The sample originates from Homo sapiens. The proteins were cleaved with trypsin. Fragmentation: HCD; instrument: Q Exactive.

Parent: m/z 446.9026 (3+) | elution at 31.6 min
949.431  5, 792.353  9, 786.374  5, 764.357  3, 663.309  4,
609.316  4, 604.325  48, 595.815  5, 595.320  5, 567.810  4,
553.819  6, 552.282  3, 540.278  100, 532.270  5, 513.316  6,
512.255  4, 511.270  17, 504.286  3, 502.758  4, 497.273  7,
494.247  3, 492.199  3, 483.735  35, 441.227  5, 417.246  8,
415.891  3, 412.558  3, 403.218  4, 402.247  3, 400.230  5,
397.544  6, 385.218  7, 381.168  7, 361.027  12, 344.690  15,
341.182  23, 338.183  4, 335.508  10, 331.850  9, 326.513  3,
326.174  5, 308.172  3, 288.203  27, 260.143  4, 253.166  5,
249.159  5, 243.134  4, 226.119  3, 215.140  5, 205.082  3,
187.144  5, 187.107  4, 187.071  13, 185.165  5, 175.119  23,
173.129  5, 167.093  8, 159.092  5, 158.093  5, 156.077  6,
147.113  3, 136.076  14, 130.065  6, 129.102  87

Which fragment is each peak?
y1 +R	175.119
y2 +L	288.203
y3 +E	417.246
y4 +D	532.270
y5^2+ +R	344.690
y7^2+ +YD	483.735
y8^2+ +I	540.278
y9^2+ +K	604.325
y9^3+	403.218
b2 +MK	260.143
y1-NH3	158.093
y6-NH3	786.374
y7-NH3	949.431
y9-H2O^2+	595.320
y9-NH3^2+	595.815
precursor-NH3^3+	441.227
EL-CO internal	215.140
EL internal	243.134
imm(Y)	136.076

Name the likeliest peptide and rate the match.
MKIYDRDELR
Conf.: confident, 99%
Alternative assignments: none in contention